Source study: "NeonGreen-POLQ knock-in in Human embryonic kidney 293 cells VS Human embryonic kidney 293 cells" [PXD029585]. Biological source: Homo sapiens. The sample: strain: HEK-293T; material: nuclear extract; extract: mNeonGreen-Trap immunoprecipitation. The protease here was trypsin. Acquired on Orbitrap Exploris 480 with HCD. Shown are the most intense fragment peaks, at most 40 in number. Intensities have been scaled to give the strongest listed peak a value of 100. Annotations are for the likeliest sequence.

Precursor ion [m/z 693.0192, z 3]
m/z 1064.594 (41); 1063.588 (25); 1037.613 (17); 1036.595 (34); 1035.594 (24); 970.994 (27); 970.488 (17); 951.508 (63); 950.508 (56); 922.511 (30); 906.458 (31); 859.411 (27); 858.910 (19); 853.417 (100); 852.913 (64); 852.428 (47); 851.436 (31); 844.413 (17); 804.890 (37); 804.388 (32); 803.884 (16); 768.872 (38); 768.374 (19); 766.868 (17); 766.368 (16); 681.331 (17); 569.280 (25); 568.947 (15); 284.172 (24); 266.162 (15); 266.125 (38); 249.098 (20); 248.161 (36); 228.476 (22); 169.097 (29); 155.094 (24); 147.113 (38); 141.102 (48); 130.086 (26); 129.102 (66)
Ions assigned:
y1 147.113
y2 248.161
y16++ 906.458
y17++ 970.488
b2 266.125
b13++ 766.368
b15++ 858.910
y1-H2O 129.102
y1-NH3 130.086
b2-NH3 249.098
b13++ M+1 766.868
b15++ M+1 859.411
y17++ M+1 970.994
Hits:
#1 HQNVQLPREGQEDQGLTK (0.90)
Chemical formula: C86H141N29O31
Calculated monoisotopic mass: 2076.0348 Da
Error: +0.5 ppm
Share of listed intensity explained: 29%
Bonds covered: 6 of 17
Species: Homo sapiens
Observed mass: 2076.036 Da